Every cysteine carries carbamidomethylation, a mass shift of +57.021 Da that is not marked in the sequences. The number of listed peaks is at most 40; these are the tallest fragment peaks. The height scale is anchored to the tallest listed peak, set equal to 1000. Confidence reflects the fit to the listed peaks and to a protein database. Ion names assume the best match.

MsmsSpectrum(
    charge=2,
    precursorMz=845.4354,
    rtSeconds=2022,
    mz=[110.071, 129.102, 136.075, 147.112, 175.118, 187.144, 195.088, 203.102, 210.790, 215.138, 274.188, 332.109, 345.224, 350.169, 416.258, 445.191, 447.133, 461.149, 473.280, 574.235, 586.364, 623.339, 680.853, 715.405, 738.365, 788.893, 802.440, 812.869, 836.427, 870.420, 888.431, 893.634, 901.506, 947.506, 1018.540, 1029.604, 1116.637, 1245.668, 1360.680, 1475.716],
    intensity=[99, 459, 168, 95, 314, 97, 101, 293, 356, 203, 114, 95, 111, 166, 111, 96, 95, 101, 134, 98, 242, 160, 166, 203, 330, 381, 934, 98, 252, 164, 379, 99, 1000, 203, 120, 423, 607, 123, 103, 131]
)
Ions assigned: y1 +R at 175.118, y2 +V at 274.188, y3 +A at 345.224, y4 +Q at 473.280, y5 +L at 586.364, y6 +E at 715.405, y7 +S at 802.440, y8 +V at 901.506, y9 +K at 1029.604, y10 +S at 1116.637, y11 +E at 1245.668, y11^2+ at 623.339, y12^2+ +D at 680.853, y13 +D at 1475.716, y13^2+ at 738.365, y14^2+ +T at 788.893, b2 +LT at 215.138, b4 +DD at 445.191, b5 +E at 574.235, b8 +SKV at 888.431, b8-H2O at 870.420, a2 at 187.144, precursor-H2O^2+ at 836.427, internal TDD at 332.109, internal DDES at 447.133, internal TDDE at 461.149
Candidate: LTDDESKVSELQAVR, very high
Theoretical neutral mass: 1688.8581 Da | Precursor error: -1.1 ppm | Share of listed intensity explained: 74% | Backbone bonds with an ion: 14 of 14 | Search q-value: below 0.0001 | Neutral mass: 1688.856 Da | Order not fixed by the main ion series: none

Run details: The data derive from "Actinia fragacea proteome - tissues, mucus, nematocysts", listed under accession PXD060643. The material is from Actinia fragacea. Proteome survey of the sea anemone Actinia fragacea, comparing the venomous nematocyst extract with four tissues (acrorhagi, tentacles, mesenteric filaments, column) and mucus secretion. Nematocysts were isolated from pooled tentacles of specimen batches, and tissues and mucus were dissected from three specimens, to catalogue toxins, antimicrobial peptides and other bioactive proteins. Conditions of this sample: material: nematocysts; extract: SDT buffer protein extract, trypsin digest. Peptides were generated by digestion with trypsin. Analysis was carried out on Q Exactive HF.